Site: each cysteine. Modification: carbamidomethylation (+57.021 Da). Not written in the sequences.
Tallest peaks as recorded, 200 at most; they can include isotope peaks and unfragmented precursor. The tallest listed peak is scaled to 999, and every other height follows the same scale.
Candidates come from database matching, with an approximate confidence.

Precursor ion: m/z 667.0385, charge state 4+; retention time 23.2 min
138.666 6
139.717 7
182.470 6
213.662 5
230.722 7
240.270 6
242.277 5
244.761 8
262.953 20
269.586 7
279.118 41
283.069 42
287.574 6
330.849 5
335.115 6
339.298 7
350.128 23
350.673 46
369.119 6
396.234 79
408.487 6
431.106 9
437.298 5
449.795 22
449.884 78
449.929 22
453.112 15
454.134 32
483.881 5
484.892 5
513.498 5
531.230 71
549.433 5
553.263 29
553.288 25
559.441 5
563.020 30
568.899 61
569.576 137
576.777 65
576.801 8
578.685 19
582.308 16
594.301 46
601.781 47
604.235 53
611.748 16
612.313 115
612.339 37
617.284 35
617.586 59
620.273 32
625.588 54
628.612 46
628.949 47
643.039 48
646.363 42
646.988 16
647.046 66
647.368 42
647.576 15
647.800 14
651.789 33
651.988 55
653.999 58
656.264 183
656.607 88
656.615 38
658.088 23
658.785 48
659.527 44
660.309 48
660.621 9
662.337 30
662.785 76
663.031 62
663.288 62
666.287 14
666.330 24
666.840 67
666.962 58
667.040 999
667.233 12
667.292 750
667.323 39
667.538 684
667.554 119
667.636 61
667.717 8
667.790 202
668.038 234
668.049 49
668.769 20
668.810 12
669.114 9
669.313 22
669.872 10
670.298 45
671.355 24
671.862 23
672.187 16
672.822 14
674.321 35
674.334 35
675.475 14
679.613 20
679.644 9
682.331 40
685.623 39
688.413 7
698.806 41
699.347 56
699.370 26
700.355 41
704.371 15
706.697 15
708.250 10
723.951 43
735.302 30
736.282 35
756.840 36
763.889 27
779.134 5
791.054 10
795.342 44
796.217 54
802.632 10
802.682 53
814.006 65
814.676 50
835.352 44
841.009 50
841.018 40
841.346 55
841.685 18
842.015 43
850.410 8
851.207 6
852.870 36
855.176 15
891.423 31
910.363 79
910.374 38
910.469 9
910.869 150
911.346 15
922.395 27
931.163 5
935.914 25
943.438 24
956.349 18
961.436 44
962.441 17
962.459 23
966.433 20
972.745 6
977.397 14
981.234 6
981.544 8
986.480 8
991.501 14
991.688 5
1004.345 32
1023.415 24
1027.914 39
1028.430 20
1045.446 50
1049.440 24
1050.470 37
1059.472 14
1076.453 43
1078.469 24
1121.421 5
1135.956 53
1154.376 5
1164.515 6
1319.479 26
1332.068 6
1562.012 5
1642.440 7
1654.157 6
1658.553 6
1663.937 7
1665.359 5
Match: ARPATDSFDDY[Phospho]PPRRGDDSFGDK - 0.90
Modifications: phosphorylation on Y11; Formula: C110H162N33O43P; Error: +0.3 ppm; Share of listed intensity explained: 45%; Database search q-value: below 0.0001; Source protein: Eukaryotic translation initiation factor 4B (EIF4B, P23588); Location: 201-223; Organism: Homo sapiens; Observed mass: 2664.125 Da
Interpreted peaks: b4 396.234; y5 553.263; y14+++ 568.899; y10++ 576.777; int(PRRGD) 582.308; b6-H2O 594.301; b6 612.313; y16+++ 656.264; p-NH3++++ 662.785; p-NH3++++ iso1 663.031; p-NH3++++ iso2 663.288; p++++ 667.040; p++++ iso1 667.292; p++++ iso2 667.538; b7 699.347; b7 iso1 700.355; y13++ 795.342; b14++ 835.352; y14++ 852.870; y15++ 910.363; y15++ iso1 910.869; b9-H2O 943.438; b9 961.436; b9 iso1 962.441; b10 1076.453; b11 1319.479

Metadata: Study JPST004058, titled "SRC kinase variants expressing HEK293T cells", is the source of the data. Organism(s): Homo sapiens. The sample: strain: HEK293T; material: cell lysate; extract: TiO2 phosphopeptide enrichment. Proteolysis: trypsin.